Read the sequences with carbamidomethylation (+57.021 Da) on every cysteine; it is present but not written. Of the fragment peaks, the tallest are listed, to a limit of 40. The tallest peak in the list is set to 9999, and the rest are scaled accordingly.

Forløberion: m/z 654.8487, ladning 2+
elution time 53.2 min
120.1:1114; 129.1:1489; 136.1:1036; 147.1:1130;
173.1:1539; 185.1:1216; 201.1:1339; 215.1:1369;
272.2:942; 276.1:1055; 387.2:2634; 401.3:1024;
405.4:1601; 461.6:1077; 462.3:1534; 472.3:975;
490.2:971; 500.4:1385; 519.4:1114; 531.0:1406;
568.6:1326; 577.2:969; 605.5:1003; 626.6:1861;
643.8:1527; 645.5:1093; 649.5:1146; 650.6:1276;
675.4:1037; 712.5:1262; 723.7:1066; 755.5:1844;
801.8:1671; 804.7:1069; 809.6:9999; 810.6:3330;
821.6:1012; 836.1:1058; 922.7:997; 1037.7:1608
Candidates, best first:
1. GDVDLPSHLLSR: confident, 99%
Modifications: none
Calculated monoisotopic mass: 1307.6834 Da
Mass error: -0.4 ppm
Share of listed intensity explained: 49%
Cleavages seen: 7 of 11
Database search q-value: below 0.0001
Protein match: Uncharacterized protein (TGME49_244470, S8GFE9)
Location: 37-48
Protein's organism: Toxoplasma gondii
Order not fixed by the main ion series: S7-H8, L9-R12
Fragment assignments: {"712.5": "y6", "809.6": "y7", "405.4": "y7²⁺", "922.7": "y8", "1037.7": "y9", "519.4": "y9²⁺", "626.6": "y11²⁺", "173.1": "b2", "272.2": "b3", "387.2": "b4", "500.4": "b5", "821.6": "b8", "472.3": "a5", "810.6": "y7 M+1"}

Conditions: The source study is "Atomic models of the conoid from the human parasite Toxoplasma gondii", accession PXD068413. The material is from Toxoplasma gondii. Proteins were digested with trypsin. What were the spectra measured on? Orbitrap Eclipse. Fragment masses are of low resolution, good to about 0.5 m/z.